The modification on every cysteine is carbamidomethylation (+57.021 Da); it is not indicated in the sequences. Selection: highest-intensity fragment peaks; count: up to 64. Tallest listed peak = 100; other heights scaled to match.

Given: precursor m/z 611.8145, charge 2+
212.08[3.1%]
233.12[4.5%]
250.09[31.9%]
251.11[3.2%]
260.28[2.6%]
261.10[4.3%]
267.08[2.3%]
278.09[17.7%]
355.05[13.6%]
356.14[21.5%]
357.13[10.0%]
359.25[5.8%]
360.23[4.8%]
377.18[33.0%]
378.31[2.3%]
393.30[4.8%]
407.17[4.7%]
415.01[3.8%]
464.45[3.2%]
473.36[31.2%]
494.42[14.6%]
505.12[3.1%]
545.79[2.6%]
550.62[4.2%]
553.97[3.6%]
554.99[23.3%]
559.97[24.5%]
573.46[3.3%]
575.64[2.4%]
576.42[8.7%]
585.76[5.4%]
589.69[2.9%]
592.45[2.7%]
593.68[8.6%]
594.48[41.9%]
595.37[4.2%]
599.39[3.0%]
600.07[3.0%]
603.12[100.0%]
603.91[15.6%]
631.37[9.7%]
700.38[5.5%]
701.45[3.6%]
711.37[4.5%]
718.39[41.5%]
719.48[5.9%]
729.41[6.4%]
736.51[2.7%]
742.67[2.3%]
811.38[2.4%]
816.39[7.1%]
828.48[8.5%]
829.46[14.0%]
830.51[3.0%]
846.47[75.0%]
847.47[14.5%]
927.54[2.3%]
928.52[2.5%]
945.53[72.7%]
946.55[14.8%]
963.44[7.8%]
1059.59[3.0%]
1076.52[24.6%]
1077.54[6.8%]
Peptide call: NYVQSHSFIK
Reliability: 0.99
Elemental formula: C56H83N15O16 | Monoisotopic mass: 1221.6142 Da | Bond coverage: 9 of 9 | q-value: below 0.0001 | Protein: NH(3)-dependent NAD(+) synthetase (nadE, A6QIE0) | Taxon: Staphylococcus aureus | Residues whose order the peaks leave open: none
Interpreted peaks: a2 = 250.09, y2 = 260.28, b2-NH3 = 261.10, b2 = 278.09, b3-H2O = 359.25, b3 = 377.18, b3 iso1 = 378.31, y3 = 407.17, y8²⁺ = 473.36, y4 = 494.42, b4 = 505.12, y9²⁺ = 554.99, prec-H2O²⁺ = 603.12, y5 = 631.37, y6-H2O = 700.38, b6-H2O = 711.37, y6 = 718.39, y6 iso1 = 719.48, b6 = 729.41, b7 = 816.39, y7-H2O = 828.48, y7-NH3 = 829.46, y7-NH3 iso1 = 830.51, y7 = 846.47, y7 iso1 = 847.47, y8-H2O = 927.54, y8-NH3 = 928.52, y8 = 945.53, y8 iso1 = 946.55, b8 = 963.44, b9-NH3 = 1059.59, b9 = 1076.52, b9 iso1 = 1077.54

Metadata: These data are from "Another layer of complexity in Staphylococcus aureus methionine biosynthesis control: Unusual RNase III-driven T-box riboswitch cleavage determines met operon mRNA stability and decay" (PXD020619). Sample origin: Staphylococcus aureus subsp. aureus str. Newman. The sample: strain: Newman; material: cells; medium: chemically defined medium without methionine; treatment: methionine addition after methionine deprivation; dose: 10 mM methionine; time: 240 min after methionine addition; method: Orbitrap Elite, label-free. Digestion of the proteins employed trypsin. Peptides were fragmented with CID. Low-resolution MS/MS; allow 0.5 m/z on fragment masses.